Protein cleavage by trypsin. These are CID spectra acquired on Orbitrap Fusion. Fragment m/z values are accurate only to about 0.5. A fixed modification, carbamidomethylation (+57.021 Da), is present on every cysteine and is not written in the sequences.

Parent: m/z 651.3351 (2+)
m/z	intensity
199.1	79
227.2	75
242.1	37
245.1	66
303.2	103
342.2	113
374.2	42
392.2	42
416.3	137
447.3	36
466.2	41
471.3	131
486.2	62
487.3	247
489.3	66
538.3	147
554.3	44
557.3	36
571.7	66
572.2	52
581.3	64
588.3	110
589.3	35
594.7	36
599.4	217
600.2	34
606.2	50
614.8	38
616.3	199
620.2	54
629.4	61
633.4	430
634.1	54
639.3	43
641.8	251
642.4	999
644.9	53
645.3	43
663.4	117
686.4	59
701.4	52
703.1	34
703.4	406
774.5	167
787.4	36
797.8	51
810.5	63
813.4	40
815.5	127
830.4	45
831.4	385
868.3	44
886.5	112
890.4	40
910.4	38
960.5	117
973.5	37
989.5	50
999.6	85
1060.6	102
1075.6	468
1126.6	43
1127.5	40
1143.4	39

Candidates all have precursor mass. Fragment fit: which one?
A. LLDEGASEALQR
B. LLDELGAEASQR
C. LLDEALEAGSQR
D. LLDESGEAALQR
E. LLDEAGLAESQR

The peptide is LLDEGASEALQR (A). Tally of matched b and y ions: 20 for A, 13 for B, 13 for C, 16 for D and 14 for E.

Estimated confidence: 99%
Peak identities:
303.2 y2
416.3 y3
487.3 y4
616.3 y5
703.4 y6
774.5 y7
831.4 y8
960.5 y9
1075.6 y10
538.3 y10++
227.2 b2
342.2 b3
471.3 b4
599.4 b6
815.5 b8
886.5 b9
999.6 b10
813.4 y8-H2O
581.3 b6-H2O
199.1 a2
642.4 prec-H2O++
600.2 b6 iso1